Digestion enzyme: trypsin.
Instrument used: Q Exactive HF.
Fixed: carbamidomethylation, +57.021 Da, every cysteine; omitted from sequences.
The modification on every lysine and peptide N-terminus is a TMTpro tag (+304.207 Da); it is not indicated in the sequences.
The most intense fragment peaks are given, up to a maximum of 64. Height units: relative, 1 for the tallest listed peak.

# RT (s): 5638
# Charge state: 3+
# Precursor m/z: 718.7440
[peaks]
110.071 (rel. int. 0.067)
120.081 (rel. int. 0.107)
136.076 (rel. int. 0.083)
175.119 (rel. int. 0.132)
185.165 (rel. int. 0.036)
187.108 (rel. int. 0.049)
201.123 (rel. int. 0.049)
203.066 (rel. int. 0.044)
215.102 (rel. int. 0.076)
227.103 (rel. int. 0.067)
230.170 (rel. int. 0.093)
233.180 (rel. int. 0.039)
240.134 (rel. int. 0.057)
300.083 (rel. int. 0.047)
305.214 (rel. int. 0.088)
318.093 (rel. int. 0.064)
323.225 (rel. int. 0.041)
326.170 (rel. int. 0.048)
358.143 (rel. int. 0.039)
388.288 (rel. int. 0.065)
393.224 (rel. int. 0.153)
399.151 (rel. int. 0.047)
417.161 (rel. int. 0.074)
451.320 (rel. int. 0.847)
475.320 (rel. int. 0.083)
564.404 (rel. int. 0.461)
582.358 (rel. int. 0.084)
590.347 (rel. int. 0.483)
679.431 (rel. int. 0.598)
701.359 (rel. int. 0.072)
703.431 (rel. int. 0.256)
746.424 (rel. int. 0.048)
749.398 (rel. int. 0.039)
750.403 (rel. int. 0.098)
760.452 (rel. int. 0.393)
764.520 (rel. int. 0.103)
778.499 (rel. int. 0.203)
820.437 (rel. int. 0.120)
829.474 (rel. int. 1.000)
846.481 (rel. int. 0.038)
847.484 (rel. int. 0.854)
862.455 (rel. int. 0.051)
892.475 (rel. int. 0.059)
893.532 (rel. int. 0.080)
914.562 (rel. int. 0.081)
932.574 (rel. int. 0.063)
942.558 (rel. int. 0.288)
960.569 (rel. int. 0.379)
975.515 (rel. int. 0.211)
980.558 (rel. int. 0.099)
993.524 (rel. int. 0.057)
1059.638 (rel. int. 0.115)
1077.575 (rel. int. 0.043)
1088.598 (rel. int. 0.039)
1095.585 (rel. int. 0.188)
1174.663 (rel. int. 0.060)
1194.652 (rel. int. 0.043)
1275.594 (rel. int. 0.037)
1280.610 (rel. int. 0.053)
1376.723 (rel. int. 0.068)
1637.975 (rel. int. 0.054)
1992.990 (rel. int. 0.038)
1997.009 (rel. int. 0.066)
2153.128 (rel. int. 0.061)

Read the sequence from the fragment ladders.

The precursor at m/z 718.7440, charge 3+, has a neutral mass of 2153.210 Da.

The y ions, taken from the C-terminus, build up from water plus a proton (19.018):
y1 451.320: +432.302 = K(+304.21)
y2 564.404: +113.084 = L/I
y3 679.431: +115.027 = D
y4 778.499: +99.068 = V
y5 893.532: +115.033 = D
y6 980.558: +87.026 = S
y7 1095.585: +115.027 = D
y8 1194.652: +99.067 = V
Remaining mass between the last y ion and MH+: 959.57 = a gap, left open

b ions in order from the N-terminus, measured from a proton (1.007):
b2 475.320: +474.313 = a gap that fits A + V, or G + L/I, after taking off the terminal +304.21 (order open)
b3 590.347: +115.027 = D
b4 703.431: +113.084 = L/I
b5 760.452: +57.021 = G
b6 847.484: +87.032 = S
b7 960.569: +113.085 = L/I
b8 1059.638: +99.069 = V
b9 1174.663: +115.025 = D
b11 1376.723: +202.060 = a gap that fits A + M, or D + S (order open)

Result: (474.313 Da)DLGSLVDSDVDLK, incomplete where a mass is shown. Any L could be I.

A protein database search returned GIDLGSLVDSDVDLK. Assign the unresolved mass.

The gap of 474.313 is [+304.2071]-GI, calculated 474.313.
The peptide's calculated mass is 2153.208 Da.

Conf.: 0.99
Peak identities: 829.474 b(6)-H2O+, 847.484 b(6)+, 451.320 y(1)+, 679.431 y(3)+, 590.347 b(3)+, 564.404 y(2)+, 760.452 b(5)+, 960.569 b(7)+, 942.558 b(7)-H2O+, 703.431 b(4)+, 778.499 y(4)+, 1095.585 y(7)+, 1059.638 b(8)+, 980.558 y(6)+, 305.214 whole tag, 475.320 b(2)+, 893.532 y(5)+, 215.102 internal VD, 417.161 internal VDSD, 1376.723 b(11)+, 318.093 internal DSD, 932.574 a(7)+, 1174.663 b(9)+, 187.108 internal VD-CO, 201.123 internal SL, 300.083 internal DSD-H2O, 203.066 internal DS, 1077.575 y(7)-H2O+, 1194.652 y(8)+